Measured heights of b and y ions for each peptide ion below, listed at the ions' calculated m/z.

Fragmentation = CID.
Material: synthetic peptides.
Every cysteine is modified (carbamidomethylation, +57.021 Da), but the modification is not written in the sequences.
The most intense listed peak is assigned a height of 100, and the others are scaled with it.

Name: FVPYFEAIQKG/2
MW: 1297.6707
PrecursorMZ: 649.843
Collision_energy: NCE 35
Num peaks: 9
247.144 4 b2
526.774 100 y9²⁺
612.327 3 b10²⁺
783.371 3 b6
792.425 2 y7
854.408 1 b7
967.492 2 b8
1052.541 22 y9
1095.551 3 b9

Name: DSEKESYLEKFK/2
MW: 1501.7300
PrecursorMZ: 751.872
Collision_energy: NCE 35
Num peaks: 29
294.181 21 y2
332.109 3 b3
414.237 2 y6²⁺
420.175 1 b7²⁺
422.276 18 y3
457.753 3 y7²⁺
460.204 6 b4
476.717 2 b8²⁺
522.274 4 y8²⁺
541.238 2 b9²⁺
551.319 18 y4
586.322 33 y9²⁺
589.246 24 b5
605.285 10 b10²⁺
650.843 22 y10²⁺
664.403 29 y5
676.278 17 b6
678.820 43 b11²⁺
694.359 100 y11²⁺
827.466 21 y6
839.342 9 b7
914.498 76 y7
952.426 16 b8
1043.541 84 y8
1081.468 24 b9
1171.636 13 y9
1209.563 26 b10
1300.678 2 y10
1356.632 9 b11

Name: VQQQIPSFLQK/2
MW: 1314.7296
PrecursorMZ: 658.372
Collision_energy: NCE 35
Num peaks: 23
228.134 8 b2
275.171 2 y2
311.682 2 y5²⁺
356.193 6 b3
360.208 2 y6²⁺
388.255 3 y3
416.750 1 y7²⁺
480.779 5 y8²⁺
484.251 11 b4
535.324 11 y4
544.809 22 y9²⁺
597.336 58 b5
608.838 8 y10²⁺
622.356 6 y5
694.388 2 b6
719.409 100 y6
781.420 3 b7
832.493 14 y7
928.489 3 b8
960.551 11 y8
1041.573 4 b9
1088.610 18 y9
1169.631 6 b10

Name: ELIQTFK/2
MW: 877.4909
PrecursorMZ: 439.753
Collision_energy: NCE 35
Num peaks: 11
147.113 5 y1
243.134 7 b2
294.181 23 y2
318.689 27 y5²⁺
356.218 3 b3
375.231 2 y6²⁺
395.229 100 y3
523.287 81 y4
585.324 3 b5
636.372 17 y5
732.393 1 b6

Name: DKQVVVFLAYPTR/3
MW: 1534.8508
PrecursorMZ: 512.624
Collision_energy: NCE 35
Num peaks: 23
187.113 1 y3²⁺
268.645 3 y4²⁺
304.164 1 y5²⁺
335.200 2 b6²⁺
360.706 5 y6²⁺
373.219 30 y3
408.734 8 b7²⁺
434.240 10 y7²⁺
465.276 54 b8²⁺
471.256 1 b4
483.774 3 y8²⁺
500.795 100 b9²⁺
533.308 5 y9²⁺
536.283 56 y4
570.325 4 b5
582.327 36 b10²⁺
607.320 37 y5
669.393 9 b6
720.404 6 y6
816.461 6 b7
867.472 2 y7
929.545 3 b8
1000.583 3 b9

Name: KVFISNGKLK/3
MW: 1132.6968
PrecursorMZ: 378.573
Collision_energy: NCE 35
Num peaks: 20
130.602 8 y2²⁺
147.113 10 y1
223.160 14 y4²⁺
228.171 7 b2
260.197 10 y2
280.182 12 y5²⁺
288.181 5 b5²⁺
323.698 19 y6²⁺
345.203 2 b6²⁺
388.292 7 y3
437.761 3 b8²⁺
445.313 49 y4
453.774 90 y8²⁺
488.323 31 b4
494.303 29 b9²⁺
503.308 100 y9²⁺
559.356 31 y5
575.355 7 b5
646.388 32 y6
759.472 14 y7

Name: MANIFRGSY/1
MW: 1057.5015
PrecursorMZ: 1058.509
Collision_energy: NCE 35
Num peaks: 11
317.128 17 b3
430.212 19 b4
482.236 9 y4
577.280 17 b5
629.304 9 y5
733.381 100 b6
742.388 15 y6
790.403 13 b7
856.431 11 y7
877.435 64 b8
927.468 6 y8

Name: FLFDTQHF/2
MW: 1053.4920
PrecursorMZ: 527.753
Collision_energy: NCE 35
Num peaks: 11
261.160 33 b2
303.145 3 y2
397.677 11 y6²⁺
408.228 6 b3
431.204 2 y3
445.214 3 b7²⁺
454.219 2 y7²⁺
624.303 1 b5
647.278 16 y5
794.347 100 y6
907.431 2 y7

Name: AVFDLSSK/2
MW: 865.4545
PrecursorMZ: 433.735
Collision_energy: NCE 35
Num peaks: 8
171.113 23 b2
318.181 2 b3
321.177 2 y3
348.682 7 y6²⁺
398.216 1 y7²⁺
546.292 2 b5
549.288 6 y5
696.356 100 y6

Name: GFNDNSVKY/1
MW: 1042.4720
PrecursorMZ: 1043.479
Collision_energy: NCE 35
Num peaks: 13
310.176 18 y2
319.140 6 b3
409.245 16 y3
434.167 31 b4
496.277 39 y4
548.210 16 b5
610.320 100 y5
635.242 43 b6
725.346 31 y6
734.310 78 b7
839.389 45 y7
862.405 27 b8
986.458 4 y8

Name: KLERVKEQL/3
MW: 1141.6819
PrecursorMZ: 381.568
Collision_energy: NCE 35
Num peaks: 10
132.102 19 y1
242.186 4 b2
313.703 4 b5²⁺
386.737 4 y6²⁺
442.272 12 b7²⁺
451.259 32 y7²⁺
506.301 81 b8²⁺
507.801 100 y8²⁺
517.298 2 y4
626.398 4 b5